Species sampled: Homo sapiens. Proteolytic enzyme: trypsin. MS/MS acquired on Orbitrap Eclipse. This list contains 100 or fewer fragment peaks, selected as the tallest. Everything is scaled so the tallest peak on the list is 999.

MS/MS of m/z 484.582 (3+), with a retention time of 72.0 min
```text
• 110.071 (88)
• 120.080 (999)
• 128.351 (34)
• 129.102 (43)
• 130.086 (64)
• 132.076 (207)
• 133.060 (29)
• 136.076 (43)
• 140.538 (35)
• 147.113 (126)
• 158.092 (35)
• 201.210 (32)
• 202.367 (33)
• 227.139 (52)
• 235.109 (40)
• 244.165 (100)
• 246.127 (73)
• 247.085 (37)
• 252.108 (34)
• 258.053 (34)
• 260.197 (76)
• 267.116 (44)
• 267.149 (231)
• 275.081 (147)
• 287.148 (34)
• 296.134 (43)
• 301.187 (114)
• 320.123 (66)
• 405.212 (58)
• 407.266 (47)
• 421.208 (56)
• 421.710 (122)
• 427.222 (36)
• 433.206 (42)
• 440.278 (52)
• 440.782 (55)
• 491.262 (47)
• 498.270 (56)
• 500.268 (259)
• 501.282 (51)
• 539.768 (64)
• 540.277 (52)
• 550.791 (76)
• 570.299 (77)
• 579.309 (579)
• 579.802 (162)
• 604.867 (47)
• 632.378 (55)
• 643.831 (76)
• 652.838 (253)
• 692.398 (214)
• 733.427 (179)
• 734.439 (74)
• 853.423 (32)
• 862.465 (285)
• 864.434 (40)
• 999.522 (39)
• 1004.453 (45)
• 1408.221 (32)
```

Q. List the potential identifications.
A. FFGTHETAFLGPK
Est. probability: 0.99

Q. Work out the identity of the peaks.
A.
  120.080 imm. F
  579.309 y(11)++
  862.465 y(8)
  500.268 y(9)++
  652.838 y(12)++
  267.149 a(2)
  733.427 y(7)
  147.113 y(1)
  301.187 y(3)
  244.165 y(2)
  110.071 imm. H
  570.299 y(11)-H2O++
  643.831 y(12)-H2O++
  550.791 y(10)++
  130.086 y(1)-NH3
  632.378 y(6)
  227.139 y(2)-NH3
  491.262 y(9)-H2O++
  129.102 y(1)-H2O
  296.134 int. GTH
  999.522 y(9)

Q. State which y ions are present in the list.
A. y1, y2, y3, y6, y7, y8, y9, y10, y11 and y12.